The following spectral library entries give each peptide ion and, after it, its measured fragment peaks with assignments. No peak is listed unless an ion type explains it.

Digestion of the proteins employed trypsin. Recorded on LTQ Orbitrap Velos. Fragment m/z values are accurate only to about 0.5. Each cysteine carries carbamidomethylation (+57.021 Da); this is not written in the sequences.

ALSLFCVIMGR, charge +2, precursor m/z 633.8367
232.1 37 <y2+>
363.2 70 <y3+>
367.2 23 <b4-H2O+>
476.3 45 <y4+>
541.9 51 <y9++>
575.5 29 <y5+>
624.7 74 <p-H2O++>
735.4 100 <y6+>
791.3 38 <b7+>
882.5 98 <y7+>
883.5 28 <y7+ iso1>
904.5 58 <b8+>
1035.5 69 <b9+>
1036.6 27 <b9+ iso1>
1082.6 45 <y9+>
Chance of being right: 0.99